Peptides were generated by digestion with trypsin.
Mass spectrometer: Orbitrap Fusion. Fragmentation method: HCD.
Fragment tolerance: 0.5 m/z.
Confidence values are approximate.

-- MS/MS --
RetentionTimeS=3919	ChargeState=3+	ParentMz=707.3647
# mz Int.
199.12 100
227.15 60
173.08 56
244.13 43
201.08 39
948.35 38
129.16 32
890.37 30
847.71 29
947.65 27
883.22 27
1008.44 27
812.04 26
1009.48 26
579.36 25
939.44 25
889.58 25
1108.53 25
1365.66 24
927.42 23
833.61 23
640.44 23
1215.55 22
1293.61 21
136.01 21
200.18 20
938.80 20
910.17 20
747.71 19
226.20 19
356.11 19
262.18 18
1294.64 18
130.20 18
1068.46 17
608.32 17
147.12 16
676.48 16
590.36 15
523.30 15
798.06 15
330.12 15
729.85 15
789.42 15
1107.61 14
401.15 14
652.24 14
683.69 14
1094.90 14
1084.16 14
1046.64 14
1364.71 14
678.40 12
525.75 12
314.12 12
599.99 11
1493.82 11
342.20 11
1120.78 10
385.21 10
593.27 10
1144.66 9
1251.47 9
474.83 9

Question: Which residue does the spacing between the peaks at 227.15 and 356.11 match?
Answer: The residue matching the gap of 128.96 is glutamate (E), residue mass 129.04.

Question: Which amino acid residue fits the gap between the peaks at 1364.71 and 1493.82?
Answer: The gap is 129.11, which matches glutamate (E), residue mass 129.04.

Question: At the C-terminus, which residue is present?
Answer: Lysine (K)

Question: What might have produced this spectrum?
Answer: LLEAAEEAGEVENIEKFTK
P(correct): 0.99

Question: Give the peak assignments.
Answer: 129.16 = y1-H2O | 147.12 = y1 | 199.12 = a2 | 227.15 = b2 | 262.18 = y4^2 | 356.11 = b3 | 523.30 = y4 | 652.24 = y5 | 678.40 = b13^2 | 747.71 = y13^2 | 812.04 = y14^2 | 847.71 = y15^2 | 883.22 = y16^2 | 947.65 = y17^2 | 1008.44 = y8 | 1107.61 = y9 | 1293.61 = y11 | 1294.64 = y11+i | 1364.71 = y12 | 1493.82 = y13